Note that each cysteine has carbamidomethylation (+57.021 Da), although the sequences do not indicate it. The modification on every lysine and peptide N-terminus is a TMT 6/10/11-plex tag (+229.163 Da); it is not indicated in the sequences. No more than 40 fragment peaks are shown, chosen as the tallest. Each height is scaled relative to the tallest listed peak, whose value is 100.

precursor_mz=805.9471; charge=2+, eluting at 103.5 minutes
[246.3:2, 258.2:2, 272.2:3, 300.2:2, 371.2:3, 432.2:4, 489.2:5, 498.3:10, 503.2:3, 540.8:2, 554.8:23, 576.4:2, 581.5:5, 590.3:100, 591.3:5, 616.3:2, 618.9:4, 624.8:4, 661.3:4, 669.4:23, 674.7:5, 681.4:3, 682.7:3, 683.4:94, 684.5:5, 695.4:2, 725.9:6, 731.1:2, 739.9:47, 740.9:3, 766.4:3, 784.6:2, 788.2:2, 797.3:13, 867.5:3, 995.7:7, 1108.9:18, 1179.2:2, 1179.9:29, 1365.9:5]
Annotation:
246.3	y2 +IN
432.2	y3 +W
503.2	y4 +A
616.3	y5 +I
581.5	b3 +HTL
695.4	b4 +N
766.4	b5 +A
867.5	b6 +T
995.7	b7 +Q
498.3	b7^2+
1108.9	b8 +I
554.8	b8^2+
1179.9	b9 +A
590.3	b9^2+
1365.9	b10 +W
683.4	b10^2+
739.9	b11^2+ +I
797.3	precursor-18^2+
Top hit: HTLNATQIAWIN [0.99]
Molecular formula: C70[13C]4H116N19[15N]O20; Monoisotopic mass: 1609.8779 Da; Matched intensity: 80%; Precursor neutral mass: 1609.880 Da; Peptide ends: one end was not made by the enzyme; Order not shown by the fragments: H1-L3

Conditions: The specimen is from Paratrimastix pyriformis. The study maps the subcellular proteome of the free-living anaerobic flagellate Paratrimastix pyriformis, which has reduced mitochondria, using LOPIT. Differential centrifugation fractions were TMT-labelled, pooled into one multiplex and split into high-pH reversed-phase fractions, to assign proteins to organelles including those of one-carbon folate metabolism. Sample conditions: material: cells; tmt channels: differential centrifugation subcellular fractions (LOPIT). Cleaved with trypsin. MS instrument: Orbitrap Fusion | fragmentation: CID. MS2 resolution: low (0.5 m/z tolerance).